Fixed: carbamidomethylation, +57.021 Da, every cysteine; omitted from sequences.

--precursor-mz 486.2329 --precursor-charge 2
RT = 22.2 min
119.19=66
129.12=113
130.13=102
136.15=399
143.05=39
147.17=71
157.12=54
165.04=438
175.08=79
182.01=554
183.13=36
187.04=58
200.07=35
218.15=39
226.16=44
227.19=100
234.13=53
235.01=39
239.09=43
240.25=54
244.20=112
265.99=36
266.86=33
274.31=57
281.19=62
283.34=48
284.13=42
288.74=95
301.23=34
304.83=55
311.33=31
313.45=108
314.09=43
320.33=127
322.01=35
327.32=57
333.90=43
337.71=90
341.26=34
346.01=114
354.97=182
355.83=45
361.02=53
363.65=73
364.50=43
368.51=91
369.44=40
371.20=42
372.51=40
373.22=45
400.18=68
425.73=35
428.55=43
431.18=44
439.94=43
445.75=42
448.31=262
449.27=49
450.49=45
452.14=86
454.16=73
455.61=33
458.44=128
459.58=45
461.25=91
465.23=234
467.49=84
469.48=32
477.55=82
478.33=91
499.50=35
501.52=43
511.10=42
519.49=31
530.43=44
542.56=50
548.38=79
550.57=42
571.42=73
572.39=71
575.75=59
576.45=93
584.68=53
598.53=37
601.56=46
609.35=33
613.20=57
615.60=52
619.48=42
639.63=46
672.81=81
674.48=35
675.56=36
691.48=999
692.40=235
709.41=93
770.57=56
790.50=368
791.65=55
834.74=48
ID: RYQQDVY
Certainty: near certain
PTMs: none
Molecular formula: C43H62N12O14
Calculated mass: 970.4508 Da
Error: +0.4 ppm
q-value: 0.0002
Interpreted peaks:
129.12: a1
136.15: immonium Y
182.01: y1
281.19: y2
288.74: b4^2
320.33: b2
448.31: b3
449.27: b3 M+1
477.55: prec-18^2
576.45: b4
691.48: b5
692.40: b5 M+1
790.50: b6
791.65: b6 M+1

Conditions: The sample was sourced from Methylorubrum extorquens PA1. Cells lysed in 8 M urea by sonication, reduced with TCEP, alkylated with iodoacetamide, trypsin-digested, C18-desalted; nanoLC on a 50 cm EASY-Spray C18 column, Orbitrap Fusion DDA top-speed with HCD and ion-trap MS2. Recorded for this sample: strain: PA1; material: bacterial cells. Enzyme: trypsin. How were the spectra acquired? On Orbitrap Fusion, using HCD. MS2 resolution: low (0.5 m/z tolerance).